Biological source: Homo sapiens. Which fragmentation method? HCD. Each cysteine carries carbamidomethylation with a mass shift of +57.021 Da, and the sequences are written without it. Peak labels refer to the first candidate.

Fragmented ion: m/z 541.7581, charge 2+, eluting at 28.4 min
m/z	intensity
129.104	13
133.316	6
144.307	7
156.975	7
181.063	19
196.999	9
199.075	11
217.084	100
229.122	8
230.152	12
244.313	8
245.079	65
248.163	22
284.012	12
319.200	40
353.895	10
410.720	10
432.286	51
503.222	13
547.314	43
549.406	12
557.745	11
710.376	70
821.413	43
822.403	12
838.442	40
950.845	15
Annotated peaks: {"y2 +TK": 248.163, "y3 +A": 319.200, "y4 +L": 432.286, "y5 +D": 547.314, "y6 +Y": 710.376, "y7 +Q": 838.442, "b2 +DE": 245.079, "y1-H2O": 129.104, "y2-H2O": 230.152, "y7-NH3": 821.413, "y7-H2O 2+": 410.720, "a2": 217.084, "internal DL": 229.122}
Hits:
1. DEQYDLATK: secure, 99%
PTMs: none
Calculated mass: 1081.4928 Da
Mass error: +8.2 ppm
Share of listed intensity explained: 78%
Bond coverage: 6 of 8
From protein: Golgi phosphoprotein 3 (GOLPH3, Q9H4A6)
Position in protein: 258-266
Residues whose order the peaks leave open: D1-E2, T8-K9